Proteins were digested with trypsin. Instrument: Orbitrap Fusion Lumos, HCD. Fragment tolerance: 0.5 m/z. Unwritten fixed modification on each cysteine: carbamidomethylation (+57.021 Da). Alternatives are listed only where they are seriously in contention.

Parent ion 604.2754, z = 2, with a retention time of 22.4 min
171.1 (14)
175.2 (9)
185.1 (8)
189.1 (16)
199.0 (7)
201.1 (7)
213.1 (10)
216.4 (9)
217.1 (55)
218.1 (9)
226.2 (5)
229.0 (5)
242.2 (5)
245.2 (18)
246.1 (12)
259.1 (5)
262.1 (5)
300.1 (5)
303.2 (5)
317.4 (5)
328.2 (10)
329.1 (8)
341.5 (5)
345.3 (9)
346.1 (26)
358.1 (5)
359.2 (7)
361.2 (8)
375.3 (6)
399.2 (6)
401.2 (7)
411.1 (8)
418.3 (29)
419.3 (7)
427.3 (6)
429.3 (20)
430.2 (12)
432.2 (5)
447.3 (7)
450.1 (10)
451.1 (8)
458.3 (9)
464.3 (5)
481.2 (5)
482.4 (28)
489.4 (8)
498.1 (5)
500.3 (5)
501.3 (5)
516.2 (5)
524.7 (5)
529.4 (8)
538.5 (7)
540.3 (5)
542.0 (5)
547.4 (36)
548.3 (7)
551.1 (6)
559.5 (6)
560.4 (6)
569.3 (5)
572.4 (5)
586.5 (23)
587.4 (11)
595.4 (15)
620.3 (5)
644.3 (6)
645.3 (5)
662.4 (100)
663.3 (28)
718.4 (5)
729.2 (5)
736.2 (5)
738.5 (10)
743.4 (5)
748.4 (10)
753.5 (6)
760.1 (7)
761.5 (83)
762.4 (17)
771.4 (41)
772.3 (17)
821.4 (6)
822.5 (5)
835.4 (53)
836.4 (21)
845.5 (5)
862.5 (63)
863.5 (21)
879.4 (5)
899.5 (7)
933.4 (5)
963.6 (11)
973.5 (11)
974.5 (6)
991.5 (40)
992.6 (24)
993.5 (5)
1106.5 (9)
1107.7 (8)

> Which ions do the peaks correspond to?
* 175.2 = y1 +R
* 317.4 = y3 +AA
* 418.3 = y4 +T
* 547.4 = y5 +E
* 662.4 = y6 +D
* 761.5 = y7 +V
* 862.5 = y8 +T
* 991.5 = y9 +E
* 1106.5 = y10 +D
* 217.1 = b2 +TD
* 346.1 = b3 +E
* 447.3 = b4 +T
* 401.2 = y4-NH3
* 743.4 = y7-H2O
* 845.5 = y8-NH3
* 973.5 = y9-H2O
* 328.2 = b3-H2O
* 429.3 = b4-H2O
* 189.1 = a2
* 595.4 = precursor-H2O^2+
* 548.3 = y5 isotope
* 663.3 = y6 isotope
* 762.4 = y7 isotope
* 863.5 = y8 isotope
* 992.6 = y9 isotope
* 1107.7 = y10 isotope

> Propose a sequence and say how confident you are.
TDETVDETAAR, probability 0.99

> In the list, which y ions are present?
y1, y3, y4, y5, y6, y7, y8, y9 and y10.

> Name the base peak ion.
m/z 662.4 corresponds to y6, i.e. the last 6 residues (DETAAR), charge 1+.